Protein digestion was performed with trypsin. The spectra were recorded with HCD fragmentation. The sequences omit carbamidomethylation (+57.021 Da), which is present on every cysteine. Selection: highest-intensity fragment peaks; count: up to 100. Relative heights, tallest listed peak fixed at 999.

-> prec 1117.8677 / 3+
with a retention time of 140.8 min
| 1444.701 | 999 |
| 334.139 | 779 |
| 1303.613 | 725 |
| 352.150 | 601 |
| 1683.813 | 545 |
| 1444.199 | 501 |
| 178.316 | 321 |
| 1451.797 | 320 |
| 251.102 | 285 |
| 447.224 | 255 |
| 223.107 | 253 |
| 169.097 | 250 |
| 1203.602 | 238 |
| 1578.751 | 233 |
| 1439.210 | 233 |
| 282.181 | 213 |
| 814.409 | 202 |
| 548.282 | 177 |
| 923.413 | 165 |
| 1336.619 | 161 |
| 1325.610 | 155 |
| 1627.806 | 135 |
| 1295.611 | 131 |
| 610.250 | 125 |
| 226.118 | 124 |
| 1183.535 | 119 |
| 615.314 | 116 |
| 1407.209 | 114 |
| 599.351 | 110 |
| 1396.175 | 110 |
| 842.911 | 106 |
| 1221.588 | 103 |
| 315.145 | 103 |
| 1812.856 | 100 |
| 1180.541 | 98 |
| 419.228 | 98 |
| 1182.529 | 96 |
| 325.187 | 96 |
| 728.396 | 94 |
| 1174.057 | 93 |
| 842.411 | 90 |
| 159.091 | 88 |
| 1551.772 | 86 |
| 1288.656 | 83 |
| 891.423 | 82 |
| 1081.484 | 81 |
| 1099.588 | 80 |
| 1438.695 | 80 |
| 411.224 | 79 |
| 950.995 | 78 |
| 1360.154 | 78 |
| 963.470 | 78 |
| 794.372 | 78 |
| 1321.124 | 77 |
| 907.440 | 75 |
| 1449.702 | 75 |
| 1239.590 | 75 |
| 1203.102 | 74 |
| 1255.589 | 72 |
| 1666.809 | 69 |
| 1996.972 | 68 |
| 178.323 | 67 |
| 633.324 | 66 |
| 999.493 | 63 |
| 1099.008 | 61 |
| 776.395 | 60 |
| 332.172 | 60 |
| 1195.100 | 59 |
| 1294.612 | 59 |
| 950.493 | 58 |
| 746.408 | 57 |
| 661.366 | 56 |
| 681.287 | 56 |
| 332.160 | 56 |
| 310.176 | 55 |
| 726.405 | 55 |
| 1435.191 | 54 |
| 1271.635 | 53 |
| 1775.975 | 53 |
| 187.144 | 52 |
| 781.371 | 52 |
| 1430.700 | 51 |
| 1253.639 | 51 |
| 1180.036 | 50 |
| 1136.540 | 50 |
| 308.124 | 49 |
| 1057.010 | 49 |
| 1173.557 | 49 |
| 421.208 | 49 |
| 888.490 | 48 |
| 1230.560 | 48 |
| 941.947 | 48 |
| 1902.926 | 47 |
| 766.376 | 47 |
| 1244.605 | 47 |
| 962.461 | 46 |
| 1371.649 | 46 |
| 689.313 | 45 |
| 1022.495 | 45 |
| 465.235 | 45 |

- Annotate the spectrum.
  411.224 = y3 +YTK, 548.282 = y4 +H, 661.366 = y5 +I, 1022.495 = y8 +TME, 1221.588 = y10 +AQ, 1336.619 = y11 +D, 1449.702 = y12 +I, 1683.813 = y14 +PH, 842.411 = y14++, 1812.856 = y15 +E, 963.470 = y16++ +L, 1996.972 = y17 +A, 1173.557 = y20++ +AYD, 1303.613 = y22++ +PY, 1360.154 = y23++ +L, 1444.199 = y25++ +PA, 251.102 = b2 +SY, 352.150 = b3 +T, 465.235 = b4 +L, 633.324 = b6 +PA, 746.408 = b7 +L, 1902.926 = b17, 1294.612 = y22-H2O++, 1435.191 = y25-H2O++, 334.139 = b3-H2O, 447.224 = b4-H2O, 615.314 = b6-H2O, 728.396 = b7-H2O, 999.493 = b18-H2O++, 1057.010 = b19-H2O++, 223.107 = a2, 169.097 = internal-PA, 282.181 = internal-LPA, 332.160 = internal-PYA, 610.250 = internal-PYAYD, 681.287 = internal-PYAYDA, 842.911 = y14++ iso1, 1174.057 = y20++ iso1, 1444.701 = y25++ iso1

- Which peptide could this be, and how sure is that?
  SYTLPALPYAYDALEPHIDAQTMEIHYTK, 90%

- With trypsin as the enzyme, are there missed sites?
  The peptide contains none.

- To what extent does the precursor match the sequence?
  Computed m/z 1117.8796, giving -10.6 ppm error.